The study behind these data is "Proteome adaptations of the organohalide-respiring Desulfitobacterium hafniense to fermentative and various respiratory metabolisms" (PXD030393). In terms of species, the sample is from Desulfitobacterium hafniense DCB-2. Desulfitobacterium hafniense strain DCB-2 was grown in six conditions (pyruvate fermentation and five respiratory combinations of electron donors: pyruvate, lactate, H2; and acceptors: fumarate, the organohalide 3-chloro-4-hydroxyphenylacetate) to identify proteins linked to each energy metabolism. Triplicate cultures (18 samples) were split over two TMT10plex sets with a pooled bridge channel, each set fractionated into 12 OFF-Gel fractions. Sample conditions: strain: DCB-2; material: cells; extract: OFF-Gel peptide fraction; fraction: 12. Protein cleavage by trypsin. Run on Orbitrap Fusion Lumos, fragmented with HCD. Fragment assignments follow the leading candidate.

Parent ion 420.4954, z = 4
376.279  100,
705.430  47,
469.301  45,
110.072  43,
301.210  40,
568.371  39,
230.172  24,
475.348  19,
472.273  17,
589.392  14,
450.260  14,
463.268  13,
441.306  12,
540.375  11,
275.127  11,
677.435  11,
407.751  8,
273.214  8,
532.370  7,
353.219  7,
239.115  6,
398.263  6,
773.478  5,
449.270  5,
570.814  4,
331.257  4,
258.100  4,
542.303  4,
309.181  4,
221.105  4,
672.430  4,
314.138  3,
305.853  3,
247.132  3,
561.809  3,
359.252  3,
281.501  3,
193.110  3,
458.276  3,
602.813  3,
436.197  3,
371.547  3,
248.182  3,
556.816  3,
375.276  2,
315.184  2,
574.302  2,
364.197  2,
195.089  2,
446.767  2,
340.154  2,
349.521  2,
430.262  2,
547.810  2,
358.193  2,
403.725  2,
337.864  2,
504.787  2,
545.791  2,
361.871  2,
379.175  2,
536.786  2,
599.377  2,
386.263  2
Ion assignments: [(376.279, "y1"), (475.348, "y2"), (532.370, "y3"), (589.392, "y4"), (301.210, "b1"), (398.263, "b2"), (469.301, "b3"), (568.371, "b4"), (705.430, "b5"), (353.219, "b5++"), (281.501, "b6+++"), (472.273, "b7++"), (315.184, "b7+++"), (545.791, "b8++"), (364.197, "b8+++"), (574.302, "b9++"), (602.813, "b10++"), (359.252, "y1-NH3"), (672.430, "y5-CH4SO"), (773.478, "y6-CH4SO"), (463.268, "b7-H2O++"), (536.786, "b8-H2O++"), (273.214, "a1"), (441.306, "a3"), (540.375, "a4"), (677.435, "a5"), (221.105, "int HT-H2O"), (239.115, "int HT"), (247.132, "int HH-CO"), (275.127, "int HH"), (110.072, "imm(H)"), (230.172, "whole tag")]
Possible identities:
1. [+229.1629]-APAVHHTM[+15.9949]GGVK[+229.1629] - very high, 98%
Calculated mass: 1677.9390 Da | Explained intensity: 84% | Backbone bonds with an ion: 11 of 11 | Species: Desulfitobacterium hafniense | Measured neutral mass: 1677.952 Da | Peptide ends: one end was not made by the enzyme | Order taken from the database: none